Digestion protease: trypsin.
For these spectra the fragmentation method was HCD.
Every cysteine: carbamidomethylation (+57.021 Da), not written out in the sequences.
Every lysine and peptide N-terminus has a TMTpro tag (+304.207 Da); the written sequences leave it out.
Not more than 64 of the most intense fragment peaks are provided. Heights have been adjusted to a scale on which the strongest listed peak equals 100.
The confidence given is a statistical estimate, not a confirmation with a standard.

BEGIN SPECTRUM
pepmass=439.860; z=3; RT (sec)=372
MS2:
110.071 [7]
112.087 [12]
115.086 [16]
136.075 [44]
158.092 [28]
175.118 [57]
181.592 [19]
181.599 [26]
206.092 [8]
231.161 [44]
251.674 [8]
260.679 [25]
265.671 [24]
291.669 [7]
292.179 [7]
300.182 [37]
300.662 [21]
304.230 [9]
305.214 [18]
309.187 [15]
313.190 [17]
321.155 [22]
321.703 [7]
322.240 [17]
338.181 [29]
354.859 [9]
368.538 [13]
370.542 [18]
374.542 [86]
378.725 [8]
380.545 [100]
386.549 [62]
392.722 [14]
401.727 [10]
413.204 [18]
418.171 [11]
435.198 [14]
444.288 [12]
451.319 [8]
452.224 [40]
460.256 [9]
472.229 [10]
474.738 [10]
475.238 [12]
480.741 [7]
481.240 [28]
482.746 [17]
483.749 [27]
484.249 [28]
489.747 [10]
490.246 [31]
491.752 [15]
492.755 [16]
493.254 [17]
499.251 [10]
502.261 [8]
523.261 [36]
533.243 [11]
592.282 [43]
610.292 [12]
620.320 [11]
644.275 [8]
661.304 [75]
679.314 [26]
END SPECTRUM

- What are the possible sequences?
  RS(+79.97)S(+79.97)ANYR (confidence 0.99)

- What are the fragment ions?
  112.087 (imm(R-NH3)), 136.075 (imm(Y)), 158.092 (y1-NH3), 175.118 (y1), 231.161 (b1^2), 265.671 (b2-H3PO4^2), 305.214 (tag ion), 321.155 (y2-NH3), 338.181 (y2), 435.198 (y3-NH3), 452.224 (y3), 523.261 (y4), 592.282 (y5-H3PO4)

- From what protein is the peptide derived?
  Troponin I, cardiac muscle (Tnni3, P48787), residues 22 to 28.

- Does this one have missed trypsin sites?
  1 (after R1).